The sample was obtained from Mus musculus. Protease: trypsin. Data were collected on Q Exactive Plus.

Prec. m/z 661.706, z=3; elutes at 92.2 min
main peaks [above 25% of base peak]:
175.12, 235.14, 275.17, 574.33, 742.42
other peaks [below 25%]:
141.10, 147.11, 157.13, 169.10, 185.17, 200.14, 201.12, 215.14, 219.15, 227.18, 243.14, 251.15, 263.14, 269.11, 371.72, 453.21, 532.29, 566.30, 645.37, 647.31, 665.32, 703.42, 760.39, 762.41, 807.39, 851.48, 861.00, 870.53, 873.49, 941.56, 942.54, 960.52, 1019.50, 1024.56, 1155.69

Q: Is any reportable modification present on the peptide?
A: No modifications to list.

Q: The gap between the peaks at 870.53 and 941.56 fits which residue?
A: The gap equals 71.03 and corresponds to alanine (A), which has a residue mass of 71.04.

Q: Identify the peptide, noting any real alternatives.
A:
1. VYSEVHLTLAKPASVVNR [0.99]

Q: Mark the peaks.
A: 742.42 y7, 235.14 a2, 175.12 y1, 574.33 y5, 1155.69 y11, 645.37 y6, 942.54 y17(2+), 263.14 b2, 251.15 internal HL, 371.72 y7(2+), 941.56 y9, 215.14 internal LT, 861.00 y16(2+), 1024.56 b9-H2O, 870.53 y8, 200.14 internal AK, 703.42 y13(2+), 141.10 internal PA-CO, 453.21 internal SEVH, 169.10 internal PA